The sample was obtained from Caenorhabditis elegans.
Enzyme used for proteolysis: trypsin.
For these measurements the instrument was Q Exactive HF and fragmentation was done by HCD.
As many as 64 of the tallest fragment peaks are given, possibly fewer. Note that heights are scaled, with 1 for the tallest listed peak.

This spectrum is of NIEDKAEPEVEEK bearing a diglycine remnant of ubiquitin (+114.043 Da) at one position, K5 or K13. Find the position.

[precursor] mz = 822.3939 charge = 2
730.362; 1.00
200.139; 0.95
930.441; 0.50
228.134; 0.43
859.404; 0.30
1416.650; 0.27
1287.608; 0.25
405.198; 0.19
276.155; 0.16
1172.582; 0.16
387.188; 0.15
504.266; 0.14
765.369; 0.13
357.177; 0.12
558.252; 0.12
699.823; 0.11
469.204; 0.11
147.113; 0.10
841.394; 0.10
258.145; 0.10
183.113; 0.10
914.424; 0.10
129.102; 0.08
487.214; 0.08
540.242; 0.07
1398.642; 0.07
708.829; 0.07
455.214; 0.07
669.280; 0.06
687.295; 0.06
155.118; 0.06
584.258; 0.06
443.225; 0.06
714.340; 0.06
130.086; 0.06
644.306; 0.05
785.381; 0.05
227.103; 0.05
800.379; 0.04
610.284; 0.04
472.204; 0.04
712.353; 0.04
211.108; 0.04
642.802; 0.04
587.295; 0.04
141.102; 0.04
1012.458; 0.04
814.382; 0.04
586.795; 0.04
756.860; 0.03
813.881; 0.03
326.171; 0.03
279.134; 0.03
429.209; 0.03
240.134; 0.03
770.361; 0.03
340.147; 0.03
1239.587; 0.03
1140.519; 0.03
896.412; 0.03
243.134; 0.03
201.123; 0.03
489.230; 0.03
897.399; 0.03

Position of the modification: K5. Written out: NIEDK[GG]AEPEVEEK. Fits K5, not K13: y6 at 730.362, y7 at 859.404 and y8 at 930.441.

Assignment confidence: very strong
Assigned peaks: {"y1": 147.113, "y2": 276.155, "y3": 405.198, "y4": 504.266, "y6": 730.362, "y7": 859.404, "y8": 930.441, "y9": 1172.582, "y9++": 586.795, "y10": 1287.608, "y10++": 644.306, "y11": 1416.650, "y11++": 708.829, "y12++": 765.369, "b2": 228.134, "b3": 357.177, "b4": 472.204, "b5": 714.340, "b6": 785.381, "b7": 914.424, "b9": 1140.519, "b10": 1239.587, "y1-H2O": 129.102, "y1-NH3": 130.086, "y2-H2O": 258.145, "y3-H2O": 387.188, "y6-H2O": 712.353, "y7-H2O": 841.394, "y11-H2O": 1398.642, "y11-H2O++": 699.823, "y12-NH3++": 756.860, "b2-NH3": 211.108, "b3-NH3": 340.147, "b7-H2O": 896.412, "b7-NH3": 897.399, "a2": 200.139, "precursor-NH3++": 813.881, "EP internal": 227.103, "IE internal": 243.134, "PEV internal": 326.171, "DK[GG]A internal": 429.209, "K[GG]AE internal": 443.225, "EPEV internal": 455.214, "EDK[GG]-H2O internal": 469.204, "EDK[GG] internal": 487.214, "EDK[GG]A internal": 558.252, "PEVEE internal": 584.258, "y9++ M+1": 587.295, "precursor-NH3++ M+1": 814.382}